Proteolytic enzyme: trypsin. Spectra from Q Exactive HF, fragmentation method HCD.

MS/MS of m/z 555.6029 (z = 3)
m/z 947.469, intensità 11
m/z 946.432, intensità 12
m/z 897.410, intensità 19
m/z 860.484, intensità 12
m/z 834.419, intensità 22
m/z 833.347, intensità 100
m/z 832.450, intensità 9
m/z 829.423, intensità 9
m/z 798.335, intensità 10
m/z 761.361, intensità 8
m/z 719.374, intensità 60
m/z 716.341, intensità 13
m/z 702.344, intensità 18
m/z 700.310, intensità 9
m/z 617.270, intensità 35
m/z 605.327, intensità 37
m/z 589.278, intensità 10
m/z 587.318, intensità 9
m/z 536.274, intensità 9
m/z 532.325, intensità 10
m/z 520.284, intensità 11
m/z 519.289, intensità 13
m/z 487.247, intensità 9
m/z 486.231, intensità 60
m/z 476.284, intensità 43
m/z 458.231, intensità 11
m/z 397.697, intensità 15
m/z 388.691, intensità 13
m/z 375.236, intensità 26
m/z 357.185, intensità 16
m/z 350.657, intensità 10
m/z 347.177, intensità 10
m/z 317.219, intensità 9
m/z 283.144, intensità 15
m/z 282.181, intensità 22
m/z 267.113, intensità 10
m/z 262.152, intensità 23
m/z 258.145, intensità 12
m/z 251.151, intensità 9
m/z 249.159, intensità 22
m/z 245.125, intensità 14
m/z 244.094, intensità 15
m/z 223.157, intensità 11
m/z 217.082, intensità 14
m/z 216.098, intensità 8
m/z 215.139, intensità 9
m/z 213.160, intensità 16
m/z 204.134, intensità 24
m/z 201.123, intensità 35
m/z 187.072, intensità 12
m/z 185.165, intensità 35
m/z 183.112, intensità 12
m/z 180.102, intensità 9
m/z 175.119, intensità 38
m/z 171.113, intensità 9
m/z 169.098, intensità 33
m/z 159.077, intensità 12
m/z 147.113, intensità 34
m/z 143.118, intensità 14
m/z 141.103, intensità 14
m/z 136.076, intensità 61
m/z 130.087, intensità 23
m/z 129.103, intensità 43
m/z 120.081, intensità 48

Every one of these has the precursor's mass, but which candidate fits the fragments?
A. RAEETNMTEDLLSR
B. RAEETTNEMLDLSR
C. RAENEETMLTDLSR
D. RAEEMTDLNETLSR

Select D (RAEEMTDLNETLSR). How many b and y ions does each candidate match? 5 for A, 5 for B, 4 for C and 12 for D.

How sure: 0.99
Annotated peaks:
mz,ion
175.119,y1
262.152,y2
375.236,y3
476.284,y4
605.327,y5
719.374,y6
832.450,y7
357.185,b3
486.231,b4
617.270,b5
833.347,b7
946.432,b8
245.125,y2-NH3
587.318,y5-H2O
702.344,y6-NH3
700.310,b6-H2O
350.657,b6-H2O++
589.278,a5
183.112,internal-LS-H2O
201.123,internal-LS
215.139,internal-TL
216.098,internal-NE-CO
217.082,internal-TD
244.094,internal-NE